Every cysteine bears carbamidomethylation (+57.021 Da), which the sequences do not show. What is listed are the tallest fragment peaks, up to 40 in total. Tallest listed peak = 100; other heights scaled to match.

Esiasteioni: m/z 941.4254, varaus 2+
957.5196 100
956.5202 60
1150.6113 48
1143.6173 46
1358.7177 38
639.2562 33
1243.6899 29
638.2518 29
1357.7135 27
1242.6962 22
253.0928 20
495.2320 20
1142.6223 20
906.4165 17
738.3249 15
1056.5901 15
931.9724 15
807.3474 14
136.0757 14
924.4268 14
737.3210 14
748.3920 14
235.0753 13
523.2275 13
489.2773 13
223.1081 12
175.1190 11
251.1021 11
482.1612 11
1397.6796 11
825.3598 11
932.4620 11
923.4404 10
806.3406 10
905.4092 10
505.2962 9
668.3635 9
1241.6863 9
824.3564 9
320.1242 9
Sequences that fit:
1. SYSM(ox)SCPSGLQYSASLK, probability 0.90
Modified residues: oxidation on M4; Formula: C79H124N20O29S2; Monoisotopic mass: 1880.8285 Da; Mass error: +4.1 ppm; Intensity explained: 15%; Bond coverage: 5 of 16; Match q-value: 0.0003; Organism: Caenorhabditis elegans; Order not fixed by the main ion series: S1-Y2, S3-M4, S5-C6, P7-Q11, S13-K17
Identified fragments: [(136.08, "Y immonium"), (223.11, "a2"), (251.10, "b2"), (320.12, "b3-H2O"), (505.30, "y5"), (668.36, "y6"), (1150.61, "y11"), (1397.68, "y13")]
Looks chimeric with: GVNDHDVSVPLQEVQSR (2+, m/z 939.97): y1 175.12, y4 489.28, b5 523.23, b6 638.25, b7 737.32, b8 824.36, y8 956.52, y10 1142.62, y11 1241.69

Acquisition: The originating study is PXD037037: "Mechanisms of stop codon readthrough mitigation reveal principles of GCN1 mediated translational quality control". The study's record names Caenorhabditis elegans and Homo sapiens. The enzyme used for digestion was trypsin. These are HCD spectra acquired on Q Exactive HF.